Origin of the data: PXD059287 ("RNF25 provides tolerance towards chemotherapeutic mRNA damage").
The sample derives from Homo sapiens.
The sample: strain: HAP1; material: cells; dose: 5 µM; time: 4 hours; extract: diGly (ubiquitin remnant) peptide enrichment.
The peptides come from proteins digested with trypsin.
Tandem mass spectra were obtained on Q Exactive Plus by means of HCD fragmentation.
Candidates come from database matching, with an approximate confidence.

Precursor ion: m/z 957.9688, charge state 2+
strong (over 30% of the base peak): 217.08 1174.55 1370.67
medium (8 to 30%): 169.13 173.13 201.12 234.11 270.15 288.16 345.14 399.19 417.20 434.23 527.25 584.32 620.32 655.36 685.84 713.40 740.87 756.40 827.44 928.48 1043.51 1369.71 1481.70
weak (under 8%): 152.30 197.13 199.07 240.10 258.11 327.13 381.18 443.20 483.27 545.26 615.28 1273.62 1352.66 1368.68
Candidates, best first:
- SLSEQPVMDTATATEQAK[Label:13C(6)15N(2)]	0.99
Chemical formula: C72[13C]6H131N19[15N]2O32S | Calculated mass: 1913.9132 Da | Precursor error: +5.2 ppm | Intensity explained: 87% | Bonds covered: 13 of 17 | Protein: Negative elongation factor E (NELFE, P18615) | Position in protein: 49-66 | Measured neutral mass: 1913.923 Da
Explained peaks:
1370.67	y13
217.08	internal-SE
1174.55	y11
201.12	b2
173.13	a2
345.14	internal-SEQ
1043.51	y10
399.19	b4-H2O
685.84	y13 2+
928.48	y9
756.40	y7
288.16	b3
169.13	internal-PV-CO
827.44	y8
584.32	y5
655.36	y6
270.15	b3-H2O
740.87	y14-H2O 2+
1481.70	y14-NH3
527.25	b5-H2O
417.20	b4
1273.62	y12
327.13	internal-SEQ-H2O
258.11	internal-EQ
1352.66	y13-H2O
197.13	internal-PV
483.27	y4
240.10	internal-EQ-H2O
199.07	internal-SE-H2O
443.20	internal-PVMD
545.26	b5
615.28	internal-PVMDTA